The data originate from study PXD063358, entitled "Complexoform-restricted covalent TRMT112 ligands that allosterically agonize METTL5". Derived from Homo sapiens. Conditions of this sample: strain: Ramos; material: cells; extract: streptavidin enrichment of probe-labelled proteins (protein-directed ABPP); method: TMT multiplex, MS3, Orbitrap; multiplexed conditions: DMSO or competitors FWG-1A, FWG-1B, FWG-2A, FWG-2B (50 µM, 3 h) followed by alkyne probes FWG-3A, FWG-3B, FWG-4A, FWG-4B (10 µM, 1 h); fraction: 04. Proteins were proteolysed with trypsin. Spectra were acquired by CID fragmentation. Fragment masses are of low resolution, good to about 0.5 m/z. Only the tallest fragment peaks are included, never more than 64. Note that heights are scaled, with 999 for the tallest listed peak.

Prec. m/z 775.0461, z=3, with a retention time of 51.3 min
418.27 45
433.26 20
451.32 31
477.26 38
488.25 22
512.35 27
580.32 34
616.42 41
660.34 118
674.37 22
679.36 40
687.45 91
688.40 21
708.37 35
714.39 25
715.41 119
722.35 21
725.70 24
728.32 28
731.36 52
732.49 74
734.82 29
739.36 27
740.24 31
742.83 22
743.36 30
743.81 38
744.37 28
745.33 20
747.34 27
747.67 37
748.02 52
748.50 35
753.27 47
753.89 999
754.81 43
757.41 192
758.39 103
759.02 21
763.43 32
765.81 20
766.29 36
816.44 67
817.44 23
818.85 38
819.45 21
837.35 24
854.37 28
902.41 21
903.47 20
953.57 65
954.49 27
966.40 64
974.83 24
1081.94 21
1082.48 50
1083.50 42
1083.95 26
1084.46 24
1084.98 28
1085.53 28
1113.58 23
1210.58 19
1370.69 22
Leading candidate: (+304.21)-QM(+15.99)QEEFQEHEAQLLSR (99%)
Molecular formula: C92[13C]7H156N26[15N]2O34S; Monoisotopic mass: 2322.1235 Da; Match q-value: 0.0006; Taxon: Homo sapiens; Precursor neutral mass: 2322.116 Da
Labelled peaks: 433.26: b1 | 477.26: y8^2 | 488.25: y4 | 580.32: b2 | 616.42: y5 | 679.36: y11^2 | 687.45: y6 | 688.40: y6 iso1 | 708.37: b3 | 753.89: b9^2 | 816.44: y7 | 817.44: y7 iso1 | 818.85: b10^2 | 837.35: b4 | 854.37: b11^2 | 953.57: y8 | 954.49: y8 iso1 | 1082.48: y9 | 1083.50: y9 iso1 | 1113.58: b6 | 1210.58: y10 | 1370.69: b8